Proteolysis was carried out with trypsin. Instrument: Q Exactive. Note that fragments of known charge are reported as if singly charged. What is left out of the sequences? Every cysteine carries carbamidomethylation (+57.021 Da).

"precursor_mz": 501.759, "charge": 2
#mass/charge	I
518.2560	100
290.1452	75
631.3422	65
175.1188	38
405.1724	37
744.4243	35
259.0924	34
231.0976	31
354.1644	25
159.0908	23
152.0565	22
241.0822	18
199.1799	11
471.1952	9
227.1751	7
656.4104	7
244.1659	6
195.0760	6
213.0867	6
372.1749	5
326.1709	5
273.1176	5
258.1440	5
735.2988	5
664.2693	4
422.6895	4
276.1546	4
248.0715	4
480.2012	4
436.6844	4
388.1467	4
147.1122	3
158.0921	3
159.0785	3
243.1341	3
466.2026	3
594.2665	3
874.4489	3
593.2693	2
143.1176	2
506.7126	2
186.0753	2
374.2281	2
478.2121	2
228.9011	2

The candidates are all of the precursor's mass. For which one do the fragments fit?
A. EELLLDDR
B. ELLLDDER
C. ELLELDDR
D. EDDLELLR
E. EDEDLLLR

EELLLDDR (A).

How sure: 0.99
Ions assigned: 518.26: y4; 290.15: y2; 631.34: y5; 175.12: y1; 405.17: y3; 744.42: y6; 259.09: b2; 231.10: a2; 354.16: b3-H2O; 241.08: b2-H2O; 199.18: LL-CO internal; 227.18: LL internal; 372.17: b3; 273.12: y2-NH3; 388.15: y3-NH3; 158.09: y1-NH3; 243.13: EL internal